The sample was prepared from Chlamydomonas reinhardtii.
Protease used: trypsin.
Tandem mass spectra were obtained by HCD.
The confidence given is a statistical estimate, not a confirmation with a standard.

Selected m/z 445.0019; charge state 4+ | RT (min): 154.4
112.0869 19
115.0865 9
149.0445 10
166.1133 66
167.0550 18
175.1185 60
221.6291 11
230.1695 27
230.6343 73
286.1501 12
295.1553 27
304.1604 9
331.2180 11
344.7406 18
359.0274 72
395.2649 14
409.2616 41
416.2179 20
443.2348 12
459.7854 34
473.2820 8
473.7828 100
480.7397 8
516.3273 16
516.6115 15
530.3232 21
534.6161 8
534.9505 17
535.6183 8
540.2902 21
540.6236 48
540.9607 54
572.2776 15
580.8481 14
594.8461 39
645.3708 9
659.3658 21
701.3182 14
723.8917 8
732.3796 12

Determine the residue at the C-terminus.
Arginine, symbol R.

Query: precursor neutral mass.
1775.978 Da, i.e. (m/z − 1.00728) × 4.

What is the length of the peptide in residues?
10 residues long.

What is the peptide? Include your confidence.
#1 (+229.16)-TK(+229.16)EELEEERR	0.99

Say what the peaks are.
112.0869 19 R-NH3 immonium
115.0865 9 unassigned
149.0445 10 unassigned
166.1133 66 y2 2+
167.0550 18 unassigned
175.1185 60 y1
221.6291 11 y3-H2O 2+
230.1695 27 intact tag
230.6343 73 y3 2+
286.1501 12 y4-H2O 2+
295.1553 27 y4 2+
304.1604 9 unassigned
331.2180 11 b1
344.7406 18 b2 2+
359.0274 72 unassigned
395.2649 14 unassigned
409.2616 41 b3 2+
416.2179 20 y6 2+
443.2348 12 y3-NH3
459.7854 34 unassigned
473.2820 8 unassigned
473.7828 100 b4 2+
480.7397 8 y7 2+
516.3273 16 unassigned
516.6115 15 unassigned
530.3232 21 b5 2+
534.6161 8 unassigned
534.9505 17 unassigned
535.6183 8 unassigned
540.2902 21 unassigned
540.6236 48 unassigned
540.9607 54 unassigned
572.2776 15 y4-NH3
580.8481 14 unassigned
594.8461 39 b6 2+
645.3708 9 unassigned
659.3658 21 b7 2+
701.3182 14 y5-NH3
723.8917 8 b8 2+
732.3796 12 unassigned

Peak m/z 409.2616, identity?
The peak at m/z 409.2616 is the ion b3 2+, which here means the first 3 residues (TKE), charge 2+.

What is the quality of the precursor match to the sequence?
The computed m/z is 445.0019; the error is therefore +0.1 ppm.

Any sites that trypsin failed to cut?
The enzyme failed to cut after K2 and R9, giving a count of 2.

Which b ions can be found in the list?
b1, b2, b3, b4, b5, b6, b7 and b8.